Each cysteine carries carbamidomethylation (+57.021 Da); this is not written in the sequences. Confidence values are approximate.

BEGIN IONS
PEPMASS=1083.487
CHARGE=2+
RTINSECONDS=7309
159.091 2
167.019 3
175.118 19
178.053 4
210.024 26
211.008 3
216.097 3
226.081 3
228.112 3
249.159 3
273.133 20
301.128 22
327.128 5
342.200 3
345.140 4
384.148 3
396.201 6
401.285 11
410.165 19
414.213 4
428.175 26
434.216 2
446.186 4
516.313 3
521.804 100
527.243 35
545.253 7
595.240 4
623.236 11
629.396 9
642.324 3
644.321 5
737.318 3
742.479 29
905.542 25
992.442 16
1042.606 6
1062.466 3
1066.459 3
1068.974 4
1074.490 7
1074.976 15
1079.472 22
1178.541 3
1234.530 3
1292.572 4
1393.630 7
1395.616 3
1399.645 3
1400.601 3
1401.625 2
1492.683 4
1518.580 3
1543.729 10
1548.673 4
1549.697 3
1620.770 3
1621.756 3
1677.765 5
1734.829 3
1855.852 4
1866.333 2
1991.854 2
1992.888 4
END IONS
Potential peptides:
- SQQQEPLVCPNYQSYFR, carrying a sodium ion in place of a proton (+21.982 Da) at an undetermined site	40%
Observed mass: 2164.959 Da
Fragment annotation:
y1	175.118
y8	1074.490
y9	1234.530
y12	1543.729
b2	216.097
b5	623.236
b16	1991.854
b3-NH3	327.128
a5	595.240
p-NH3²⁺	1074.976

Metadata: The study's record names Homo sapiens and Mus musculus. Digestion of the proteins employed trypsin. The measurements were made on Q Exactive.